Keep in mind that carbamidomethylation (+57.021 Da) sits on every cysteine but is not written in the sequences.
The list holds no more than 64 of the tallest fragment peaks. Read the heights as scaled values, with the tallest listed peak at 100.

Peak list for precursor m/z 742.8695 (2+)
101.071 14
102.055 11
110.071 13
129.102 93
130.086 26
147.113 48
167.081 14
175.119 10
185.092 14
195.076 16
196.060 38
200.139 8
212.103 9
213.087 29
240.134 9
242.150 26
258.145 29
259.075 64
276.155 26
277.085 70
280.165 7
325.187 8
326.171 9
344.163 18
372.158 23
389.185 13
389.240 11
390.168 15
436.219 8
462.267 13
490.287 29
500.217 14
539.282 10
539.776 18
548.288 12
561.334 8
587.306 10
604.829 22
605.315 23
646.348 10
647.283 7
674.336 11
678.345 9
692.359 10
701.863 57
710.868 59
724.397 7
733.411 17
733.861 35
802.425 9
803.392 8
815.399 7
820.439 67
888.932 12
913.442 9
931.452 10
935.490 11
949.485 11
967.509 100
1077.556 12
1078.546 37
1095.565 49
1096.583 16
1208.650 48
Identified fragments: immonium Q (101.071), a1 (102.055), y1-H2O (129.102), y1-NH3 (130.086), y1 (147.113), b2-CH4SO (213.087), IQ internal (242.150), y2-H2O (258.145), b2-H2O (259.075), y2 (276.155), b2 (277.085), b3-CH4SO (326.171), b3-H2O (372.158), M[Oxidation]IQ internal (389.185), y3 (389.240), b3 (390.168), y4 (490.287), b4-H2O (500.217), y9-H2O²⁺ (539.282), y9-NH3²⁺ (539.776), y9²⁺ (548.288), y5-H2O (587.306), y10²⁺ (604.829), y5 (605.315), y11-CH4SO²⁺ (646.348), b5-H2O (647.283), y11²⁺ (678.345), prec-CH4SO²⁺ (710.868), y6 (733.411), prec-H2O²⁺ (733.861), y7-H2O (802.425), y7 (820.439), b8-CH4SO (931.452), y8 (967.509), y9-H2O (1077.556), y9-NH3 (1078.546), y9 (1095.565), y10 (1208.650)
Match: EM[Oxidation]IQFSKDTLEK [99%]
Mods: oxidation on M2
Chemical formula: C64H105N15O23S
Calculated monoisotopic mass: 1483.7228 Da
Error: +1.1 ppm
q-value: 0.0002
Protein match: Histone-lysine N-methyltransferase SMYD1 (SMYD1, Q8NB12)
Position in protein: 304-315
Protein's organism: Homo sapiens
Precursor neutral mass: 1483.724 Da

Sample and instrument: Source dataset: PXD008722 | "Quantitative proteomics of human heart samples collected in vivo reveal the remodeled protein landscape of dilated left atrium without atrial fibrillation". Biological source: Homo sapiens. Sample details: material: right atrium biopsy; clinical group: mitral valve regurgitation; fraction: 9. Proteolysis was carried out with trypsin. The peptide ions were fragmented by HCD; the mass spectrometer was Q Exactive.